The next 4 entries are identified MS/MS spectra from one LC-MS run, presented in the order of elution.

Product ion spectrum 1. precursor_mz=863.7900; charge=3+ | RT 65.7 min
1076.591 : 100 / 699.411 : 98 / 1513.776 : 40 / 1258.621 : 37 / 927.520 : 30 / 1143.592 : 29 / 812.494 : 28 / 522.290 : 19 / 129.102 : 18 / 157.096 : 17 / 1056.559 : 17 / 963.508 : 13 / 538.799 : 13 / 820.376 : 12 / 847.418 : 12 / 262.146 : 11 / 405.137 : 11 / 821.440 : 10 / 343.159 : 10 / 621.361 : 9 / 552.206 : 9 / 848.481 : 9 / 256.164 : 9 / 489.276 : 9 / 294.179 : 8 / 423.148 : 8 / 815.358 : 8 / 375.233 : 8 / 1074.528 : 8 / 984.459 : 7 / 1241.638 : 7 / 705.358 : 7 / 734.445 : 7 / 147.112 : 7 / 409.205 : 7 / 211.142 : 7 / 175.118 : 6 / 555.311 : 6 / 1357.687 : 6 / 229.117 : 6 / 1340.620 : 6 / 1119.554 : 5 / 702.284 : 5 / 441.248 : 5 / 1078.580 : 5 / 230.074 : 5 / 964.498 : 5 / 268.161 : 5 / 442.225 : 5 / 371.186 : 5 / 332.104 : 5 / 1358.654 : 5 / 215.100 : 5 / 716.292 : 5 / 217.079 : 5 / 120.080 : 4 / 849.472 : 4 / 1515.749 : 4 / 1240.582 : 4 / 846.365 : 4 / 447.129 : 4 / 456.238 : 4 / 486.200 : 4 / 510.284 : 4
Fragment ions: 120.080 -> immonium F, 129.102 -> int GV-CO, 157.096 -> int GV, 175.118 -> y1, 211.142 -> int LP, 215.100 -> int VD, 217.079 -> int SE, 229.117 -> int DL, 256.164 -> int GVV, 332.104 -> int DSE, 375.233 -> y3, 489.276 -> y4, 699.411 -> y6, 812.494 -> y7, 927.520 -> y8, 1056.559 -> y9, 1143.592 -> y10, 1258.621 -> y11, 1357.687 -> y12, 1513.776 -> y14, 1515.749 -> b13-H2O
What it could be:
* [+43.0058]-PEYLNFIRGVVDSEDLPLNISR	0.90
Modified residues: carbamylation on the N-terminus | Intensity explained: 49%

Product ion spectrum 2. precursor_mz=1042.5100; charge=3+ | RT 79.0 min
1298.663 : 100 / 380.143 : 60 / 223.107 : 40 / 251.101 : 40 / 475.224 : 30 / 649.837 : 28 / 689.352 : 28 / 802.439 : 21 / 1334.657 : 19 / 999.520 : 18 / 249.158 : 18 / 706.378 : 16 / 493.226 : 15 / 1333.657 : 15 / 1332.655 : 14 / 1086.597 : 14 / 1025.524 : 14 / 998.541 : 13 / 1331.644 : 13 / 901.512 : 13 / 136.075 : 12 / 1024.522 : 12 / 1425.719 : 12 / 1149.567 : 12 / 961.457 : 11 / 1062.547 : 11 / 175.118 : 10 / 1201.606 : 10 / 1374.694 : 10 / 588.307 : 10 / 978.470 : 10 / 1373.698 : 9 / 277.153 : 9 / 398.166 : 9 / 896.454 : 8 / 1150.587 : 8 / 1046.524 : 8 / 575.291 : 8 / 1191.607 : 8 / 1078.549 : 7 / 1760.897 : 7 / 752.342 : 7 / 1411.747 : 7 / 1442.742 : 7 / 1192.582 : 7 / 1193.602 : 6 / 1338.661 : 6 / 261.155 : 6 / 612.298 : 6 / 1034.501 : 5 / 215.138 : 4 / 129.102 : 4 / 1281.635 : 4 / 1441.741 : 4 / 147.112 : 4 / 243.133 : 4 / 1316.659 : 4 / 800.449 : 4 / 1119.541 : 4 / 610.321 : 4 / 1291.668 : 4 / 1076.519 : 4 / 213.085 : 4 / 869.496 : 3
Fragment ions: 136.075 -> immonium Y, 175.118 -> y1, 380.143 -> int SYE, 398.166 -> int PDGQ, 475.224 -> y4, 493.226 -> int SYEL, 588.307 -> y5, 610.321 -> int PDGQVI, 649.837 -> y12++, 689.352 -> y6, 706.378 -> y13++, 802.439 -> y7, 901.512 -> y8, 1024.522 -> y18++, 1201.606 -> y11, 1281.635 -> y12-NH3, 1298.663 -> y12, 1411.747 -> y13
What it could be:
* [+42.0106]-EMATAASSSSLEKSYELPDGQVITIGNER	0.90
Modified residues: acetylation on the N-terminus | Intensity explained: 46%

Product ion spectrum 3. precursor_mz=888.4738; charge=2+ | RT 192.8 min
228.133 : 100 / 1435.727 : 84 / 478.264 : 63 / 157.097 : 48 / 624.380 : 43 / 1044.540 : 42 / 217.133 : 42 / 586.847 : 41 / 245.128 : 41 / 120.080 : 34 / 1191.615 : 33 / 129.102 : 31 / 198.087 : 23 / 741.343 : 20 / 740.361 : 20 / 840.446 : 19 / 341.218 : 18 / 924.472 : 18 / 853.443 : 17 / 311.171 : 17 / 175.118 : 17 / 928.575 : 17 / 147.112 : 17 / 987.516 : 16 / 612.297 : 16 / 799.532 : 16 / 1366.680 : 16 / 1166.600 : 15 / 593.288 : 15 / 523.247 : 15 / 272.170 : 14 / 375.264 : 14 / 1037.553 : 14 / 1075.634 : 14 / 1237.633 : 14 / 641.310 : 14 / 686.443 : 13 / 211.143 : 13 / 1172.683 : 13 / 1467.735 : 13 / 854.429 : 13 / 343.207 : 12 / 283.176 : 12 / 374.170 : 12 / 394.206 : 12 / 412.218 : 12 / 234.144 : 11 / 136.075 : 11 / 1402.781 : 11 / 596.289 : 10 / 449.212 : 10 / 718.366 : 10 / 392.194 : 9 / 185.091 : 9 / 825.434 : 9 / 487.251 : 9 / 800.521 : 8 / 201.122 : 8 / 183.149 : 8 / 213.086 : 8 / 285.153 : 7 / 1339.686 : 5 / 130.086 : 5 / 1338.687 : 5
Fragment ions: 120.080 -> immonium F, 129.102 -> a1, 157.097 -> b1, 175.118 -> y1, 183.149 -> int LP-CO, 211.143 -> int LP, 217.133 -> int PF-CO, 228.133 -> b2, 245.128 -> int PF, 272.170 -> y2, 341.218 -> b3, 343.207 -> y3, 392.194 -> int PFF, 412.218 -> y8-NH3++, 624.380 -> y6, 718.366 -> y13++, 840.446 -> y8, 987.516 -> y9, 1044.540 -> y10, 1191.615 -> y11, 1338.687 -> y12, 1339.686 -> y12 isotope, 1435.727 -> y13
What it could be:
* [+43.0058]-LALPFFGFSEPLAAPR	0.99
Modified residues: carbamylation on the N-terminus | Intensity explained: 52% | Protein's organism: Homo sapiens

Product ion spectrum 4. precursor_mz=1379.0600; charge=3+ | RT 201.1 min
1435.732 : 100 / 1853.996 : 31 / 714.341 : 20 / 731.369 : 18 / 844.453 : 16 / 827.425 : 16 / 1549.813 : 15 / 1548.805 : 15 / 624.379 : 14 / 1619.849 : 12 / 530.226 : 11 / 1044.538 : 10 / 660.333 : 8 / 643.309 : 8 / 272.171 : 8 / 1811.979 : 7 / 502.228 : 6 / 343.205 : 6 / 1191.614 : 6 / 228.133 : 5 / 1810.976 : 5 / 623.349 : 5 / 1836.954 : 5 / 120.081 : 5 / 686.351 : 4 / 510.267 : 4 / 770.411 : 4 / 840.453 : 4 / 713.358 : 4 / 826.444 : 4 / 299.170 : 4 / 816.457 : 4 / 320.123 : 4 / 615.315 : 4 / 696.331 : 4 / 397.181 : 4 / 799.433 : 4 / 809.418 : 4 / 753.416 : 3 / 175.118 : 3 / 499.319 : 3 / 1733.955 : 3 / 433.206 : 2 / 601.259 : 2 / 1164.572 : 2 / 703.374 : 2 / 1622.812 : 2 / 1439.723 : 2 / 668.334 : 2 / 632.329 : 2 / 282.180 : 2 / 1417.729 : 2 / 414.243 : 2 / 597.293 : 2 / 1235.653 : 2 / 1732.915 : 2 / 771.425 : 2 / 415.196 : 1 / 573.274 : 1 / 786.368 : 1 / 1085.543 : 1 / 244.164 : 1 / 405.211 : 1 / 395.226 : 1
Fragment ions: 120.081 -> immonium F, 175.118 -> y1, 228.133 -> int VQ, 272.171 -> y2, 282.180 -> int ALP, 299.170 -> int NLA, 343.205 -> y3, 414.243 -> y4, 624.379 -> y6, 753.416 -> y7, 840.453 -> y8, 1044.538 -> y10, 1191.614 -> y11, 1417.729 -> y13-H2O, 1435.732 -> y13, 1548.805 -> y14, 1549.813 -> b13-NH3, 1619.849 -> y15, 1732.915 -> y16
What it could be:
* [+42.0106]-LYKVVQGHRQLDSYKNGFLNLALPFFGFSEPLAAPR	0.90
Modified residues: acetylation on the N-terminus | Intensity explained: 48% | Protein's organism: Homo sapiens

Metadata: The biological material was derived from Homo sapiens. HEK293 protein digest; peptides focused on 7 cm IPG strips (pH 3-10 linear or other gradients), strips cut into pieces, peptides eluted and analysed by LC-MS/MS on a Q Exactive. Recorded for this sample: run type: fraction series; strain: HEK293; material: cells; dose: 1 mg peptide; fraction: 01. Acquired with HCD fragmentation.